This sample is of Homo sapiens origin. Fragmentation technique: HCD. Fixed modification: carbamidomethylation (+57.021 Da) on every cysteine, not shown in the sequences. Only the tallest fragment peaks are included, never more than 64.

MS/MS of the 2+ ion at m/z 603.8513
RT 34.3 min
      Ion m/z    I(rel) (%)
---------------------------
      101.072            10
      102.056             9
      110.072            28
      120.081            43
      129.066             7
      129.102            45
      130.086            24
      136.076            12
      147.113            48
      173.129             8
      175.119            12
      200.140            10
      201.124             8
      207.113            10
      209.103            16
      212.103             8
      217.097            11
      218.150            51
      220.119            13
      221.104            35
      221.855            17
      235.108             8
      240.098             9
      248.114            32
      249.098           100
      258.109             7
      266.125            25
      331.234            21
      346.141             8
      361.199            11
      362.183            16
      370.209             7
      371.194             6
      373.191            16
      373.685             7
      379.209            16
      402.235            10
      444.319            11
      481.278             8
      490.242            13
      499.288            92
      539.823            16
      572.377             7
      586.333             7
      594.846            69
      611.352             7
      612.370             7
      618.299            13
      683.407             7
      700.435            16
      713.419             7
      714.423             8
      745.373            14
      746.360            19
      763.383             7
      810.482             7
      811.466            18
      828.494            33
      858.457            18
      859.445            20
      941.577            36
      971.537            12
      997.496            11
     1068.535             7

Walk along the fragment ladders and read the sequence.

Precursor (2+) at m/z 603.8513: neutral mass 1205.688 Da.

y ladder (C-terminus first), start = water + proton (19.018):
y1 147.113: +128.095 = K
y2 218.150: +71.037 = A
y3 331.234: +113.084 = L/I
y4 444.319: +113.085 = L/I
y5 572.377: +128.058 = Q
y6 700.435: +128.058 = Q
y7 828.494: +128.059 = Q
y8 941.577: +113.083 = L/I
Remainder from the last y ion to MH+: 265.12 = a gap consistent with H + Q

b series, N-terminal residue first, counted from a proton (1.007):
b2 266.125: +265.118 = a gap consistent with H + Q
b3 379.209: +113.084 = L/I
b 763.383: +384.174 = unidentified residues

These singly charged ions give only part of the sequence: [265.118]LQQQLLAK. L is written for L/I.

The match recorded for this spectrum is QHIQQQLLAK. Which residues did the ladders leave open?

265.118 = QH (calculated 265.117)
Calculated mass 1205.688 Da; observed 1205.688 Da.

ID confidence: high
Fragment matches:
- a1, 101.072
- immonium H, 110.072
- y1-H2O, 129.102
- y1-NH3, 130.086
- y1, 147.113
- y2-H2O, 200.140
- y2-NH3, 201.124
- y2, 218.150
- b2-H2O, 248.114
- b2-NH3, 249.098
- b2, 266.125
- y3, 331.234
- b3-H2O, 361.199
- b3-NH3, 362.183
- internal-IQQ, 370.209
- b6-H2O 2+, 373.191
- b6-NH3 2+, 373.685
- b3, 379.209
- y4, 444.319
- b4-NH3, 490.242
- y9 2+, 539.823
- y5, 572.377
- prec-H2O 2+, 594.846
- b5-NH3, 618.299
- y6-NH3, 683.407
- y6, 700.435
- b6-H2O, 745.373
- b6-NH3, 746.360
- b6, 763.383
- y7-NH3, 811.466
- y7, 828.494
- b7-H2O, 858.457
- b7-NH3, 859.445
- y8, 941.577
- b8-H2O, 971.537
Apparently also in the isolation window: FSEQTIPPSAK, 2+, precursor 602.81. Ions: b2 235.108, y4 402.235, y5 499.288, y6 612.370, y7 713.419